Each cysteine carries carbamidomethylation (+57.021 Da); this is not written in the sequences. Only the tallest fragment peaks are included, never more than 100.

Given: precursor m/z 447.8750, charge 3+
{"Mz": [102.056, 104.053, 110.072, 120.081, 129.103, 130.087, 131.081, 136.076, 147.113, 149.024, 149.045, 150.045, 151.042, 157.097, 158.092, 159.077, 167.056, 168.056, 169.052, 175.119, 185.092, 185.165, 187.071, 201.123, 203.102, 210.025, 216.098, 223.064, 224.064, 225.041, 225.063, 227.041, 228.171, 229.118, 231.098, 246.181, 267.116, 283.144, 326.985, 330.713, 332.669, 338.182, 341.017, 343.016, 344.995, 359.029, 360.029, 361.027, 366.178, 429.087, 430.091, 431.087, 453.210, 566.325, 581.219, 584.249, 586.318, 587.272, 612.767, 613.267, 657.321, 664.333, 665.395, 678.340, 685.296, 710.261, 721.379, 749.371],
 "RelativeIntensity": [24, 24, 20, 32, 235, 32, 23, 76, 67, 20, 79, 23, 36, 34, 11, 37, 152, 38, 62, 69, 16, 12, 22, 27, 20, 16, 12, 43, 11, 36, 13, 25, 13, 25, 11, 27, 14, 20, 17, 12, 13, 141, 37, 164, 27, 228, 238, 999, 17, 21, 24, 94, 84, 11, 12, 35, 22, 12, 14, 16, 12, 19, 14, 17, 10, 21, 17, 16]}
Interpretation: VKGEENTMDYR
Confidence: fairly high, 90%
Modifications: none | Molecular formula: C55H88N16O21S | Backbone bonds with an ion: 6 of 10 | Organism: Ectocarpus siliculosus | Order not fixed by the main ion series: V1-K2, G3-N6
Marked peaks:
175.12 → y1
338.18 → y2
453.21 → y3
584.25 → y4
685.30 → y5
228.17 → b2
657.32 → b6
158.09 → y1-NH3
612.77 → y10-H2O^2
613.27 → y10-NH3^2
102.06 → E immonium
104.05 → M immonium
136.08 → Y immonium

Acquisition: Material from Ectocarpus siliculosus was analysed. Sample conditions: strain: Ec32; material: histones from isolated nuclei; extract: acid-extracted histones, SDS-PAGE gel band, protease digest. Digestion: trypsin. The instrument in this experiment was Q Exactive HF-X; ions were fragmented by HCD.